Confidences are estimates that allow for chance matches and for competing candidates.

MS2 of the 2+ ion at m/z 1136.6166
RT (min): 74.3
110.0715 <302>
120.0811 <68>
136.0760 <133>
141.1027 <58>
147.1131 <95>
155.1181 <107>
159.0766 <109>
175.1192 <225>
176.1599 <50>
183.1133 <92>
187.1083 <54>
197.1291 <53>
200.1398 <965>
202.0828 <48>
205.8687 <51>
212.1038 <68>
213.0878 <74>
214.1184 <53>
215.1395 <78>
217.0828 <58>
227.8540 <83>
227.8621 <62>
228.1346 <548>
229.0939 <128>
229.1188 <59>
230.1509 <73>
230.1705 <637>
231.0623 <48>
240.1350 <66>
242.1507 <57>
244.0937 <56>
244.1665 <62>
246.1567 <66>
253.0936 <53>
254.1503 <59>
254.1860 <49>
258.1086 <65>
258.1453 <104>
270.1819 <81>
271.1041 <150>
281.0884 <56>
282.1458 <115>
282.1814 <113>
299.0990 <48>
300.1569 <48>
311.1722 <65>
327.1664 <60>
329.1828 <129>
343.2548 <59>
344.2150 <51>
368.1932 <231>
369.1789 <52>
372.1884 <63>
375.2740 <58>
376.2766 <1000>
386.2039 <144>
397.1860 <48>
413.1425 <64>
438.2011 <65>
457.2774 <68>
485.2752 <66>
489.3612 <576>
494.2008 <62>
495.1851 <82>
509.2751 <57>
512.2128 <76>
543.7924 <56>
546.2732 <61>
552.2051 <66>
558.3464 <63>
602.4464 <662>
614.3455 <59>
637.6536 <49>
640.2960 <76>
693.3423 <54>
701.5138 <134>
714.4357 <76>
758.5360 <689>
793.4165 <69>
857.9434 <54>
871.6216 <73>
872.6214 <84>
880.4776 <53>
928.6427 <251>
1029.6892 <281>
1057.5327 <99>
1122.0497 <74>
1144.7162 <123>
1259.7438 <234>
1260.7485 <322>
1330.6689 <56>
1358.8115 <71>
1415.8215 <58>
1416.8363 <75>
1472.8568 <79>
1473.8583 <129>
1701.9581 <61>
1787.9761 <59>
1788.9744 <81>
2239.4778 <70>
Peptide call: NITGVSNNGGVDDTGLGVLIK(tmt), 0.99
Bond coverage: 17 of 20
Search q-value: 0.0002
Neutral mass: 2271.219 Da
Order taken from the database: N1-I2, S6-N8
Peak annotations: 376.28 y1, 489.36 y2, 602.45 y3, 701.51 y4, 758.54 y5, 871.62 y6, 928.64 y7, 1029.69 y8, 1144.72 y9, 1259.74 y10, 1358.81 y11, 1415.82 y12, 1472.86 y13, 1787.98 y16, 228.13 b2, 329.18 b3, 386.20 b4, 485.28 b5, 311.17 b3-18, 368.19 b4-18, 369.18 b4-17, 200.14 a2, 457.28 a5, 159.08 internal TG, 187.11 internal VS, 197.13 internal IT-18, 202.08 internal SN, 214.12 internal GGV, 215.14 internal IT, 217.08 internal DT, 229.09 internal NN, 231.06 internal DD, 240.14 internal TGV-18, 258.15 internal TGV, 270.18 internal LGV, 230.17 tag ion, 1260.75 y10 isotope, 1416.84 y12 isotope, 1473.86 y13 isotope, 1788.97 y16 isotope

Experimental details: Taxonomy: Drosophila melanogaster. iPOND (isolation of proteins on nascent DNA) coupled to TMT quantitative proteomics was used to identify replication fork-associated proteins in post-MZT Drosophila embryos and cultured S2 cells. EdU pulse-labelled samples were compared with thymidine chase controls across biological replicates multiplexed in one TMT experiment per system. Sample conditions: extract: iPOND streptavidin pull-down of EdU-labelled nascent chromatin; multiplexed conditions: EdU pulse and thymidine chase replicates. For digestion, trypsin was used. Note that fragmentation was by HCD.